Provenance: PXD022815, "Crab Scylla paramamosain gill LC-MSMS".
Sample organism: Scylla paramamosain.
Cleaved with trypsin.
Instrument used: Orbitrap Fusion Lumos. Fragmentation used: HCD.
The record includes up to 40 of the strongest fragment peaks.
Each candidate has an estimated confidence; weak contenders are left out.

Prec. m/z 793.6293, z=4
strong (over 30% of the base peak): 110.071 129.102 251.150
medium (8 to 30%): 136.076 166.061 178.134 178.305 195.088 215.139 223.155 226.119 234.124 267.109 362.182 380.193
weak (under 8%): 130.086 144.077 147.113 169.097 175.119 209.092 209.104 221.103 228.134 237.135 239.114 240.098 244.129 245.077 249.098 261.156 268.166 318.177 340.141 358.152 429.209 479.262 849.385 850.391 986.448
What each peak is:
y1: 147.11
y2: 261.16
y3: 318.18
b2: 251.15
b3: 380.19
y1-18: 129.10
y1-17: 130.09
y2-17: 244.13
y4-17: 429.21
b3-18: 362.18
a2: 223.16
HG internal: 195.09
AH internal: 209.10
VH internal: 237.14
HE-28 internal: 239.11
ED internal: 245.08
HE-18 internal: 249.10
HE internal: 267.11
HGY internal: 358.15
HEIV internal: 479.26
imm. H: 110.07
imm. Y: 136.08
Interpretation: IHEIVHM[Oxidation]EDRIHDAIAHGYVEDEQGNK
Confidence: 60%
Observed mass: 3170.488 Da